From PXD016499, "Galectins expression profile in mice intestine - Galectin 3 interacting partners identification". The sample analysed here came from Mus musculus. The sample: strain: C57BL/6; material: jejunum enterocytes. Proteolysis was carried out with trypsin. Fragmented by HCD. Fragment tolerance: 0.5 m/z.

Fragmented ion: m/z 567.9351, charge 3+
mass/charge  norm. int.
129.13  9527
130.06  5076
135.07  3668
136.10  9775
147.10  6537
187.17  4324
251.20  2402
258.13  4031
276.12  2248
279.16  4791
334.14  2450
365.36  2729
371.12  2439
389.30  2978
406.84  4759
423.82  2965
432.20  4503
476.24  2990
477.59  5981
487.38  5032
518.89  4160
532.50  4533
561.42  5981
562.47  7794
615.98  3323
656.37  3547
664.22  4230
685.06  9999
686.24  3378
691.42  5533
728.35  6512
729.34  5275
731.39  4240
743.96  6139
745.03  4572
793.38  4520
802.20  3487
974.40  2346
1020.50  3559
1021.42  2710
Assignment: VDRNENYEKFMEK
Estimated confidence: 99%
Elemental formula: C73H112N20O25S; Calculated mass: 1700.7828 Da; Precursor mass error: +0.4 ppm; Protein's organism: Mus musculus
Identified fragments:
y1: 147.10
y2: 276.12
y7: 974.40
y12++: 802.20
b3: 371.12
b6: 728.35
b8: 1020.50
b11+++: 476.24
y1-H2O: 129.13
y3-H2O: 389.30
a2: 187.17
imm Y: 136.10
b8 M+1: 1021.42